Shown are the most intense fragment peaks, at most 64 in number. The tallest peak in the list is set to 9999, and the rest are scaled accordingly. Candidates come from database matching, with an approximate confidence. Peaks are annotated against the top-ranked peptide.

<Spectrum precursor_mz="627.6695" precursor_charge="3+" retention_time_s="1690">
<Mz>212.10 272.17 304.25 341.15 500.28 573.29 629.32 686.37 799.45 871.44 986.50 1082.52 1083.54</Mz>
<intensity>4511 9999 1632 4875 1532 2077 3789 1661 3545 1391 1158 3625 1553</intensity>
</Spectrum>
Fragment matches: 272.17 -> y2 | 341.15 -> int PNE | 212.10 -> int PN | 629.32 -> y5 | 799.45 -> b6 | 573.29 -> b4 | 686.37 -> b5 | 500.28 -> y4 | 871.44 -> y7
Ranked matches: {"LHH(+57.02)QLIPNEIEVEPR": "very low, 25%", "LH(+57.02)HQLIPNEIEVEPR": "very low, 25%", "(+57.02)-LHHQLIPNEIEVEPR": "very low, 20%"}
These differ only in where the modification sits.

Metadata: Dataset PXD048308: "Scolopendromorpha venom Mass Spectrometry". Recorded for this sample: organism: Hemiscolopendra marginata; material: whole venom; extract: tryptic digest with spiked E. coli protein standards. The enzyme used for digestion was trypsin. Instrument of acquisition: Q Exactive HF.